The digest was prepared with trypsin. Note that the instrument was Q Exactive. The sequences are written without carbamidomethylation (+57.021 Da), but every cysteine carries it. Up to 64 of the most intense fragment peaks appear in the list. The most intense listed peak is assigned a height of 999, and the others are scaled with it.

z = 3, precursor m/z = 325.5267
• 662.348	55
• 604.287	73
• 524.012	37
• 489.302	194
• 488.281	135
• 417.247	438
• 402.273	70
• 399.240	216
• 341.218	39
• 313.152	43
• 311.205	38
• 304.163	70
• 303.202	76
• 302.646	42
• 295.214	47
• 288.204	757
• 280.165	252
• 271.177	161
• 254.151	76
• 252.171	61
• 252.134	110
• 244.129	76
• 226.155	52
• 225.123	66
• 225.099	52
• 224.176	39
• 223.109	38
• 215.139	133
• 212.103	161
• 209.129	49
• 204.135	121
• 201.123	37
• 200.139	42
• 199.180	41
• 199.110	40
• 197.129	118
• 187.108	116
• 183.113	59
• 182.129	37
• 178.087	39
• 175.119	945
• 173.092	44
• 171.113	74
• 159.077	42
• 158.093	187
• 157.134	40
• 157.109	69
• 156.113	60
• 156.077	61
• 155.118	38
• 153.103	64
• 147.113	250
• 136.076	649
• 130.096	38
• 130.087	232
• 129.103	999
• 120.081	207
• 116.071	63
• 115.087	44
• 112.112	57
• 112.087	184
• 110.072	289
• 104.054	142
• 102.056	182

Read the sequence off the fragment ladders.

The precursor, m/z 325.5267 with charge state 3+, has neutral mass 973.558 Da.

Series: y; read from: C-terminus; start: water plus a proton (19.018):
y1 175.119: +156.101 = R
y2 288.204: +113.085 = L/I
y3 417.247: +129.043 = E
y4 488.281: +71.034 = A
y6 662.348: +174.067 = maybe S + S
From the end of the y ladder to the whole peptide (MH+): 312.22 = maybe R + R

Together the steps give (312.22 Da)(174.067 Da)AELR, with each open stretch written as its mass. L = Leu or Ile.

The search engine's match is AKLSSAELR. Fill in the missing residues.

Gap 312.22 -> AKL (312.216)
Gap 174.067 -> SS (174.064)
Calculated mass 973.556 Da; observed 973.558 Da.

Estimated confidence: very strong
Fragment annotation: y1 (175.12) | y2 (288.20) | y3 (417.25) | y3-H2O (399.24) | y1-NH3 (158.09) | imm. R-NH3 (112.09) | imm. E (102.06) | y2-NH3 (271.18) | y4 (488.28) | y1-H2O (157.11) | b2-NH3 (183.11) | y6 (662.35) | y3++ (209.13) | b3-H2O (295.21) | b2 (200.14) | b2-H2O (182.13)